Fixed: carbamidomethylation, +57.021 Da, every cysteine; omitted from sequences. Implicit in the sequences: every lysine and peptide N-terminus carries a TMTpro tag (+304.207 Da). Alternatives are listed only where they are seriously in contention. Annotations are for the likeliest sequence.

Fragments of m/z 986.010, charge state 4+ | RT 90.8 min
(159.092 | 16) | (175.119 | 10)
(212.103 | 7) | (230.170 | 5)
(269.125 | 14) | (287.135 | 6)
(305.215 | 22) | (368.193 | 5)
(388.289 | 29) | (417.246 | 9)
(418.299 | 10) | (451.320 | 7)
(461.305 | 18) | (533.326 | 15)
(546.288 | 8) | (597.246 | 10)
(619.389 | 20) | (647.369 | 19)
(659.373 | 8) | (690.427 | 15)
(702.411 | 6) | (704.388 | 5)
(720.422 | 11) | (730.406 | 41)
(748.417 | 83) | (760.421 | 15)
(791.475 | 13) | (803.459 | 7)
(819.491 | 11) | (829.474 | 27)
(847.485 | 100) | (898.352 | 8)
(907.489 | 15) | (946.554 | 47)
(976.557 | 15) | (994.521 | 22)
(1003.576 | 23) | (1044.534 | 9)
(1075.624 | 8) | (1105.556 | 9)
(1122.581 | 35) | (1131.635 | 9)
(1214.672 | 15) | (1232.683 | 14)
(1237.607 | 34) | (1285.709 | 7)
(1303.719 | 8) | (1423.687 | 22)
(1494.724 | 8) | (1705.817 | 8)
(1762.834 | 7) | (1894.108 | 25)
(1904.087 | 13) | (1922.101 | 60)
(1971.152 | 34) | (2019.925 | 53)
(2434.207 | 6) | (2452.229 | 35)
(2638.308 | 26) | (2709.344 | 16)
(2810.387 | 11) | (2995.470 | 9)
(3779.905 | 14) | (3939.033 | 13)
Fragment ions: {"175.12": "y1 +R", "417.25": "y3 +LE", "546.29": "y4 +E", "659.37": "y5 +L", "760.42": "y6 +T", "907.49": "y7 +F", "994.52": "y8 +S", "1122.58": "y9 +Q", "1237.61": "y10 +D", "1423.69": "y11 +W", "1494.72": "y12 +A", "1705.82": "y14 +PN", "1762.83": "y15 +G", "2019.93": "y17 +PC", "2452.23": "y18 +K", "2638.31": "y19 +W", "2709.34": "y20 +A", "2810.39": "y21 +T", "2995.47": "y23 +GQ", "418.30": "b1 +L", "533.33": "b2 +D", "647.37": "b3 +N", "748.42": "b4 +T", "847.49": "b5 +V", "946.55": "b6 +V", "1003.58": "b7 +G", "1131.64": "b8 +Q", "1232.68": "b9 +T", "1303.72": "b10 +A", "1922.10": "b12 +WK", "287.14": "y2-NH3", "1105.56": "y9-NH3", "2434.21": "y18-H2O", "730.41": "b4-H2O", "829.47": "b5-H2O", "1214.67": "b9-H2O", "1285.71": "b10-H2O", "1904.09": "b12-H2O", "720.42": "a4", "819.49": "a5", "1894.11": "a12", "212.10": "internal PN", "269.13": "internal GPN", "597.25": "internal PCGPNA", "619.39": "internal WK", "690.43": "internal AWK", "791.48": "internal TAWK", "159.09": "immonium W", "305.22": "cleaved tag"}
Possible peptides:
1. LDNTVVGQTAWKPCGPNAWDQSFTLELER: 99%
Matched intensity: 85% | Protein: Serine/threonine-protein kinase N1 (Pkn1, Q63433) | Protein positions: 400-428 | Order taken from the database: P13-C14, P16-N17, L27-E28

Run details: The sample was taken from Rattus norvegicus. The sample: material: hippocampus; time: aged (70 weeks old at start); tmt mix: ethanol gavage and water gavage rats; fraction: 7. Proteins were subjected to digestion with trypsin. MS/MS acquired on Q Exactive HF.